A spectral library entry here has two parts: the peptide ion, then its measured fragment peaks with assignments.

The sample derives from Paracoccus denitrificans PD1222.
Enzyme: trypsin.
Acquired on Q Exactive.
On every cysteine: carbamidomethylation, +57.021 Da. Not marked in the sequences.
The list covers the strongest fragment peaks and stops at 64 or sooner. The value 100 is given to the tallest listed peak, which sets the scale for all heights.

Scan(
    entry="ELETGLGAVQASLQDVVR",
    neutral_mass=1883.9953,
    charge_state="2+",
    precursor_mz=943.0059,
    MZ=[136.076, 175.119, 197.129, 199.180, 201.087, 201.124, 213.160, 215.140, 217.138, 225.124, 227.176, 228.135, 229.119, 231.096, 243.134, 245.132, 280.166, 288.118, 316.169, 328.187, 342.202, 373.255, 383.194, 413.216, 427.294, 441.270, 445.209, 455.285, 478.273, 488.286, 494.226, 512.237, 526.294, 615.339, 616.342, 639.382, 643.336, 682.342, 729.422, 753.377, 798.329, 816.464, 887.493, 922.400, 954.517, 998.528, 1015.557, 1018.526, 1021.466, 1069.564, 1114.627, 1134.562, 1152.623, 1185.667, 1216.628, 1217.613, 1230.637, 1242.683, 1267.653, 1331.665, 1355.758, 1412.794, 1430.730, 1513.818],
    height=[6, 22, 15, 8, 18, 22, 9, 24, 39, 8, 19, 8, 29, 6, 16, 15, 9, 7, 6, 15, 95, 14, 8, 7, 25, 18, 6, 16, 6, 7, 20, 19, 7, 6, 14, 7, 6, 14, 15, 7, 7, 27, 41, 6, 9, 15, 68, 24, 9, 5, 45, 9, 21, 25, 46, 21, 13, 100, 15, 26, 14, 25, 6, 8],
    annotation=["", "y1", "", "", "", "SL internal", "", "a2", "", "b2-18", "", "VQ internal", "", "ET internal", "b2", "", "", "ETG internal", "", "", "", "y3", "", "", "", "", "", "", "", "y4", "", "b5-18", "", "a6", "y5", "", "b6", "b7-18", "y6", "b8-18", "", "y7", "y8", "", "", "b10", "y9", "", "", "b11", "y10", "", "", "y11", "", "", "", "y12", "", "", "y13", "y14", "", "y15"]
)
Est. probability: 99%

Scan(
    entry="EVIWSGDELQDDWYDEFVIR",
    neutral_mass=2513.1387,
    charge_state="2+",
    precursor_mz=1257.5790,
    MZ=[175.119, 201.124, 229.118, 288.203, 288.233, 342.202, 387.273, 395.864, 663.385, 778.412, 863.430, 941.472, 966.282, 1127.552, 1242.582, 1243.578, 1357.603, 1468.668, 1485.668, 1899.847, 1986.862],
    height=[51, 35, 100, 34, 17, 59, 24, 17, 20, 27, 24, 21, 19, 31, 22, 24, 56, 22, 32, 33, 73],
    annotation=["y1", "a2", "b2", "y2", "", "b3", "y3", "", "y5", "y6", "", "y7", "", "y8", "y9", "y9 M+1", "y10", "", "y11", "y15", "y16"]
)
Est. probability: 99%

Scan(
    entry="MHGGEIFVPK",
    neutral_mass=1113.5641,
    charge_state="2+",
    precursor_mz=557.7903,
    MZ=[84.082, 86.097, 101.108, 104.054, 110.072, 120.081, 129.103, 130.087, 147.113, 157.134, 166.061, 185.128, 196.090, 199.181, 221.103, 226.155, 227.176, 241.112, 244.166, 252.081, 269.107, 298.213, 303.203, 314.171, 326.129, 340.260, 343.234, 357.177, 381.152, 429.214, 431.261, 476.250, 484.194, 490.231, 490.300, 492.271, 494.241, 504.244, 512.196, 518.294, 540.268, 575.316, 590.234, 603.314, 625.279, 641.304, 686.347, 704.356, 737.304, 740.373, 744.345, 772.344, 775.394, 843.415, 846.473, 871.413, 888.479, 983.536, 1001.564],
    height=[9, 100, 4, 6, 11, 6, 13, 3, 14, 5, 10, 5, 4, 62, 2, 13, 54, 9, 78, 12, 39, 1, 5, 1, 3, 5, 3, 2, 1, 1, 3, 3, 1, 2, 1, 8, 1, 6, 4, 2, 1, 14, 1, 3, 9, 5, 3, 16, 3, 8, 2, 11, 39, 3, 10, 7, 34, 2, 4],
    annotation=["K-17 immonium", "L/I immonium", "K immonium", "M immonium", "H immonium", "F immonium", "y1-18", "y1-17", "y1", "", "", "", "", "", "", "y2-18", "", "a2", "y2", "", "b2", "", "", "", "b3", "", "y3", "GGEI internal", "HGGE internal", "", "", "", "", "", "y4", "y9(2+)", "", "", "b5", "", "", "", "", "", "b6", "", "", "", "", "", "a7", "b7", "", "a8", "y8", "b8", "", "y9", ""]
)
Est. probability: 99%

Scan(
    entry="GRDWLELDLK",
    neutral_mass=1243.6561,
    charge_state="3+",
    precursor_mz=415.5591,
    MZ=[86.092, 86.097, 88.040, 102.056, 104.053, 120.081, 129.102, 130.065, 130.086, 147.113, 159.092, 168.081, 175.120, 197.102, 197.129, 198.128, 199.110, 201.124, 210.128, 214.130, 215.139, 225.124, 229.119, 242.186, 243.134, 244.124, 245.092, 249.115, 260.197, 278.156, 283.142, 292.153, 300.667, 301.150, 319.162, 329.156, 340.150, 344.977, 345.976, 346.183, 358.161, 365.186, 375.223, 397.221, 398.171, 399.150, 403.204, 471.265, 487.244, 488.308, 499.262, 515.237, 599.340, 600.327, 617.352, 628.321, 746.151, 757.364],
    height=[3, 100, 2, 18, 6, 3, 29, 27, 14, 31, 13, 3, 2, 2, 5, 22, 2, 13, 2, 2, 3, 6, 6, 2, 3, 20, 2, 2, 37, 8, 6, 12, 19, 3, 3, 25, 8, 18, 5, 8, 8, 2, 17, 3, 6, 6, 10, 3, 12, 15, 7, 35, 13, 11, 25, 9, 2, 3],
    annotation=["", "L/I immonium", "D immonium", "E immonium", "", "", "y1-18", "", "y1-17", "y1", "W immonium", "", "", "b2-17", "", "", "", "LD-28 internal", "", "b2", "LE-28 internal", "LE-18 internal", "LD internal", "y2-18", "LE internal", "", "", "b4-18(2+)", "y2", "", "", "", "y5-17(2+)", "", "", "b3", "ELD-18 internal", "", "", "", "ELD internal", "", "y3", "", "", "", "", "", "a4", "y4", "", "b4", "y5-18", "y5-17", "y5", "b5", "", "b6"]
)
Est. probability: 99%